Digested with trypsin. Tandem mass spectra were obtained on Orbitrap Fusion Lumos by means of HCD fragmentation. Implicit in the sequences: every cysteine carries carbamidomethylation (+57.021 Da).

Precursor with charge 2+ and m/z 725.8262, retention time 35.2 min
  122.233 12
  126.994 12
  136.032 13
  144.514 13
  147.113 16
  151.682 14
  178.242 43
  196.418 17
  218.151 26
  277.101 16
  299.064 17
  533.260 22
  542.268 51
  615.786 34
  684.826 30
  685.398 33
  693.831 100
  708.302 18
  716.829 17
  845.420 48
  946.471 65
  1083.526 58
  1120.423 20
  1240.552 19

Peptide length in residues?
It contains 12 residues.

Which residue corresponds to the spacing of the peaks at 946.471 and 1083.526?
Between the peaks lies a gap of 137.055, matching histidine (H), for which the residue mass is 137.059.

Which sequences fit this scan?
GYM(+15.99)HTCPQELAK
Certainty: 0.99

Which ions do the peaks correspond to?
147.11	y1
218.15	y2
533.26	y9-H2O 2+
542.27	y9 2+
615.79	y10 2+
685.40	y6
693.83	precursor-CH4SO 2+
716.83	precursor-H2O 2+
845.42	y7
946.47	y8
1083.53	y9
1120.42	b9
1240.55	b11-CH4SO

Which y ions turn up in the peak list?
y1, y2, y6, y7, y8, y9 and y10.

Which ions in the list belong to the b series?
b9.

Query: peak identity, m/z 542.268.
The signal at m/z 542.268 is annotated y9 2+: the last 9 residues (HTCPQELAK), charge 2+.

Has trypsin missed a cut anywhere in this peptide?
Zero.